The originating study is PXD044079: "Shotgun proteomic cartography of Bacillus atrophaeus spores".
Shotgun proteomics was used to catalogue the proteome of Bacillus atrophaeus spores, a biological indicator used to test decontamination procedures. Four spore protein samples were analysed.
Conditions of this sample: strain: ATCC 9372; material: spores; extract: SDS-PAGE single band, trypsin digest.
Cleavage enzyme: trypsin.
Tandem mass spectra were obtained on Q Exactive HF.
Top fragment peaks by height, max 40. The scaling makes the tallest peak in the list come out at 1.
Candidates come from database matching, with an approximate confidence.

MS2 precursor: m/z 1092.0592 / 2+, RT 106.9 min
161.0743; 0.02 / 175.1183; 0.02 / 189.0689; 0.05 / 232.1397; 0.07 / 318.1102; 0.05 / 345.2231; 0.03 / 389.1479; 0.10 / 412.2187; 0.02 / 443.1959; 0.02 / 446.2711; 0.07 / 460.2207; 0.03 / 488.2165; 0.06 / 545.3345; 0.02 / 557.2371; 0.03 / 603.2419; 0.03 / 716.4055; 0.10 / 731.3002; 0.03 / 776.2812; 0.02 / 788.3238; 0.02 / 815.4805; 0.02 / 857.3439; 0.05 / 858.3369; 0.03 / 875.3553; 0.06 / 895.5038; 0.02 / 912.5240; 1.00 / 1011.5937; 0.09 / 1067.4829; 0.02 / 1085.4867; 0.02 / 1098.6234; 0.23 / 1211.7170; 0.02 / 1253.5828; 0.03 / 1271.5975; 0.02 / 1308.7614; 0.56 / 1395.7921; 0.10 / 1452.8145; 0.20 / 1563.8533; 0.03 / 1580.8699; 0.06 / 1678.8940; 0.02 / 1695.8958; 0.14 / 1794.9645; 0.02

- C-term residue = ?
  Arginine, symbol R.

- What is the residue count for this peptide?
  The peptide is 22 residues long.

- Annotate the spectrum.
  912.52 = y9+, 1308.76 = y13+, 1098.62 = y11+, 1452.81 = y15+, 1695.90 = y17+, 389.15 = b4+, 1395.79 = y14+, 716.41 = y7+, 1011.59 = y10+, 446.27 = y4+, 232.14 = y2+, 1580.87 = y16+, 875.36 = b9+, 488.22 = b5+, 318.11 = b3+, 189.07 = b2+, 857.34 = b9-H2O+, 1563.85 = y16-NH3+, 460.22 = a5+, 731.30 = b7+, 1253.58 = b13-H2O+, 345.22 = y3+, 603.24 = b6+, 1085.49 = b11+, 161.07 = a2+, 788.32 = b8+, 895.50 = y9-NH3+, 175.12 = y1+, 1271.60 = b13+, 545.33 = y5+, 1794.96 = y18+, 1067.48 = b11-H2O+, 1211.72 = y12+

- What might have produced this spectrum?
  - GMEAVDQGSPISVPVGNVTLGR (0.99)

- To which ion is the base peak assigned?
  Ion y9+ is the peak at m/z 912.5240: the last 9 residues (PVGNVTLGR), charge 1+.

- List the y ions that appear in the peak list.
  y1, y2, y3, y4, y5, y7, y9, y10, y11, y12, y13, y14, y15, y16, y17 and y18.

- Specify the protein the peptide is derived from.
  ATP synthase subunit beta (atpD, A0ABM5M1Y4), residues 73 to 94.

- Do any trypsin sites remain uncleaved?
  No missed cleavages.